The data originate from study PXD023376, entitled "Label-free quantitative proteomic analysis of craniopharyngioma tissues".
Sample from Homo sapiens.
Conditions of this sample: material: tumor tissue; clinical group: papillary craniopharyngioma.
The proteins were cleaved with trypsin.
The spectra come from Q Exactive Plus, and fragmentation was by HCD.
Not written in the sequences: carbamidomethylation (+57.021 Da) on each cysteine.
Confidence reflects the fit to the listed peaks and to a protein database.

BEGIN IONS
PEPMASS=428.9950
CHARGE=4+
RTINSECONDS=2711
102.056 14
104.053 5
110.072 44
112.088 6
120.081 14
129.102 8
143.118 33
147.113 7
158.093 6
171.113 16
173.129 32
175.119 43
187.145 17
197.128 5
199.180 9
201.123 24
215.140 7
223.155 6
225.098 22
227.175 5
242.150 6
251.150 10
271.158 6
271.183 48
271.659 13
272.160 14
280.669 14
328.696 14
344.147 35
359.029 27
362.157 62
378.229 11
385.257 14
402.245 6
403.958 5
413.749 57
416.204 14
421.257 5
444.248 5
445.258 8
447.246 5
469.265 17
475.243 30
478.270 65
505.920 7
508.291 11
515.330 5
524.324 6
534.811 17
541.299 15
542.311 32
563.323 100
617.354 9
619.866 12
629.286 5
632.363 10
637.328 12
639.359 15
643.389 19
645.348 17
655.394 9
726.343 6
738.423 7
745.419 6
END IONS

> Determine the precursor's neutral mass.
1711.951 Da, calculated as (m/z − 1.00728) × 4.

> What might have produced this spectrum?
1. SHHLLGLEAVDRPLR, 0.99

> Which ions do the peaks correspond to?
563.32 = y10++, 478.27 = y8++, 362.16 = b3, 413.75 = y7++, 271.18 = y4++, 110.07 = Imm-H, 175.12 = y1, 344.15 = b3-H2O, 143.12 = internal-LG-CO, 475.24 = b4, 225.10 = b2, 645.35 = b6, 469.27 = y8-H2O++, 534.81 = y9++, 171.11 = internal-LG, 639.36 = y5-NH3, 328.70 = y5++, 385.26 = y3, 102.06 = Imm-E, 619.87 = y11++, 378.23 = y6++, 251.15 = internal-HL, 199.18 = internal-LL-CO, 617.35 = a6, 738.42 = y6-NH3, 223.16 = internal-HL-CO, 158.09 = y1-NH3, 112.09 = Imm-R-NH3, 447.25 = a4, 227.18 = internal-LL, 421.26 = internal-HLLG

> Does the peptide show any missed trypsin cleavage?
No.